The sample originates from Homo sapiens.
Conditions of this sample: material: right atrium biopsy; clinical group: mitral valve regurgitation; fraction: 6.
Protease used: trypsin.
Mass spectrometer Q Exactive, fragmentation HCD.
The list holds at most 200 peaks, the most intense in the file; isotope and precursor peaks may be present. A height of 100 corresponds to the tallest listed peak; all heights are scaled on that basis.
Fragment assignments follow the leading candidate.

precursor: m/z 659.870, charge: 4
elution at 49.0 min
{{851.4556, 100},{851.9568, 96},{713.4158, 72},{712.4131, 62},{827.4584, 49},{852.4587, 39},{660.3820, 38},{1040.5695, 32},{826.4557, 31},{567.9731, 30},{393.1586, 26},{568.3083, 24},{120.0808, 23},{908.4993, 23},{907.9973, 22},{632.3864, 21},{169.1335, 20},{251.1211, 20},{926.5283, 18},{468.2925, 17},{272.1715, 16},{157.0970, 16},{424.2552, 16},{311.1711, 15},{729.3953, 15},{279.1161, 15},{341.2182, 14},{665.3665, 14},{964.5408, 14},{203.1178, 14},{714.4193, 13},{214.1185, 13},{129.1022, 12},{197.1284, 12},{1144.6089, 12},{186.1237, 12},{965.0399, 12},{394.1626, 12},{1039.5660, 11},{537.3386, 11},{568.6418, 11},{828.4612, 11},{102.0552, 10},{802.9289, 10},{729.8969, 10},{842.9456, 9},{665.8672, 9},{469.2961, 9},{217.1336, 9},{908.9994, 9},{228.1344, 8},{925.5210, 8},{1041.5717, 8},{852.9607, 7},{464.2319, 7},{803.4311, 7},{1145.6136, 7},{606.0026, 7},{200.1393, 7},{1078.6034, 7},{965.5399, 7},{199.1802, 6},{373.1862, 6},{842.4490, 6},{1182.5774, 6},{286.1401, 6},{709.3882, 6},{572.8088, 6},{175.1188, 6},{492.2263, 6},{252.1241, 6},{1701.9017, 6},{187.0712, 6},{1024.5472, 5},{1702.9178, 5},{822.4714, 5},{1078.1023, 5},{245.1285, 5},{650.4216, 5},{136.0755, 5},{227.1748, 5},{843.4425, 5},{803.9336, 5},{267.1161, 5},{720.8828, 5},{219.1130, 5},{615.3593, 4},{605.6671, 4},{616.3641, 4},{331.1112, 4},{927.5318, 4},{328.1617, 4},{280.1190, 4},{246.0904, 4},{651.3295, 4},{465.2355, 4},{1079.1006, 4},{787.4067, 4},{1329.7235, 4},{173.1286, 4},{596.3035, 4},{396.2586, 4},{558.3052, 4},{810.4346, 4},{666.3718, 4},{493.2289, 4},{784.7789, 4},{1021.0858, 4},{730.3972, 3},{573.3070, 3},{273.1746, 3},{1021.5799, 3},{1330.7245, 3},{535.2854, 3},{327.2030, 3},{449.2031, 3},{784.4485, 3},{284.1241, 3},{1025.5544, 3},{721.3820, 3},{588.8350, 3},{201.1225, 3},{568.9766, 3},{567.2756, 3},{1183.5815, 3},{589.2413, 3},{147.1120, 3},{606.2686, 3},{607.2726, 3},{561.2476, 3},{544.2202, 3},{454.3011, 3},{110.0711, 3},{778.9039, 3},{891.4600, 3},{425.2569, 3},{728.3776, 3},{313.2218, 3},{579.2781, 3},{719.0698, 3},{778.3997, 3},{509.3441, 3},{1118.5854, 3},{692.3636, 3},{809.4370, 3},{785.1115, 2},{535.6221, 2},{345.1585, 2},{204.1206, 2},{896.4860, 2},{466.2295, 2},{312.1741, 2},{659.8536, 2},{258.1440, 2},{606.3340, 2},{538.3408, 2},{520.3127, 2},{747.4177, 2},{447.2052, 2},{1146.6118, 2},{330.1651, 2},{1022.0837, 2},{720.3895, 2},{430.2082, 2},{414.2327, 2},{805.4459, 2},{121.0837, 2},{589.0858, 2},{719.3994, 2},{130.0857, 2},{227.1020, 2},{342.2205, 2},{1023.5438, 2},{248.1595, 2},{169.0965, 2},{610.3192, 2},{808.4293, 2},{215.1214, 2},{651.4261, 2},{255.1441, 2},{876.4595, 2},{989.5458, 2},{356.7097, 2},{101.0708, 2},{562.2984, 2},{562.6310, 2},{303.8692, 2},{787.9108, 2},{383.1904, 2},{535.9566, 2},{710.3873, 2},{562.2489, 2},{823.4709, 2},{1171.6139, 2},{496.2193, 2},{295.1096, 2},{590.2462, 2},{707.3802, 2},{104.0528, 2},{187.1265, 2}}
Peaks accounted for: 147.1120 -> y1, 248.1595 -> y2, 466.2295 -> y3, 567.2756 -> y4, 891.4600 -> y7, 1144.6089 -> y9, 572.8088 -> y9^2+, 1329.7235 -> y11, 665.3665 -> y11^2+, 729.3953 -> y12^2+, 802.9289 -> y13^2+, 1701.9017 -> y14, 851.4556 -> y14^2+, 567.9731 -> y14^3+, 907.9973 -> y15^2+, 605.6671 -> y15^3+, 964.5408 -> y16^2+, 1021.0858 -> y17^2+, 1078.1023 -> y18^2+, 719.0698 -> y18^3+, 784.4485 -> y20^3+, 827.4584 -> y21^3+, 157.0970 -> b2, 286.1401 -> b3, 383.1904 -> b4, 596.3035 -> b6, 709.3882 -> b7, 822.4714 -> b8, 130.0857 -> y1-17, 449.2031 -> y3-17, 720.3895 -> y12-18^2+, 720.8828 -> y12-17^2+, 842.4490 -> y14-18^2+, 842.9456 -> y14-17^2+, 579.2781 -> b6-17, 692.3636 -> b7-17, 805.4459 -> b8-17, 129.1022 -> a2, 258.1440 -> a3, 568.3083 -> a6, 284.1241 -> int. GEP, 311.1711 -> int. PVN, 327.2030 -> int. VNL, 341.2182 -> int. NLL, 373.1862 -> int. PFQ, 424.2552 -> int. PVNL, 430.2082 -> int. PFQG, 454.3011 -> int. NLLI, 537.3386 -> int. PVNLL, 558.3052 -> int. PFQGK, 650.4216 -> int. PVNLLI, 101.0708 -> immonium Q, 102.0552 -> immonium E, 120.0808 -> immonium F, 121.0837 -> immonium F isotope, 312.1741 -> int. PVN isotope, 342.2205 -> int. NLL isotope, 425.2569 -> int. PVNL isotope, 538.3408 -> int. PVNLL isotope, 573.3070 -> y9^2+ isotope, 606.0026 -> y15^3+ isotope, 606.3340 -> y15^3+ 2nd isotope, 651.4261 -> int. PVNLLI isotope, 665.8672 -> y11^2+ isotope, 666.3718 -> y11^2+ 2nd isotope, 710.3873 -> b7 isotope, 719.3994 -> y18^3+ isotope, 721.3820 -> y12-17^2+ isotope, 729.8969 -> y12^2+ isotope, 730.3972 -> y12^2+ 2nd isotope, 784.7789 -> y20^3+ isotope, 785.1115 -> y20^3+ 2nd isotope, 803.4311 -> y13^2+ isotope, 803.9336 -> y13^2+ 2nd isotope, 823.4709 -> b8 isotope, 843.4425 -> y14-17^2+ isotope, 851.9568 -> y14^2+ isotope, 852.4587 -> y14^2+ 2nd isotope, 852.9607 -> y14^2+ 3rd isotope, 908.4993 -> y15^2+ isotope, 908.9994 -> y15^2+ 2nd isotope, 965.0399 -> y16^2+ isotope, 965.5399 -> y16^2+ 2nd isotope, 1021.5799 -> y17^2+ isotope, 1022.0837 -> y17^2+ 2nd isotope, 1078.6034 -> y18^2+ isotope, 1079.1006 -> y18^2+ 2nd isotope, 1145.6136 -> y9 isotope, 1146.6118 -> y9 2nd isotope, 1330.7245 -> y11 isotope, 1702.9178 -> y14 isotope
Best candidate: VGEPVNLLIPFQGKPRPQVTW(+31.99)TK (0.85) / none of these (0.15)
Formula: C122H194N32O33
Bond coverage: 17 of 22
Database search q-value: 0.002
Protein match: Myosin-binding protein C, cardiac-type (MYBPC3, Q14896)
Position in protein: 987-1009
Protein's organism: Homo sapiens
Residues whose order the peaks leave open: V1-G2, G13-K14, P15-R16, P17-V19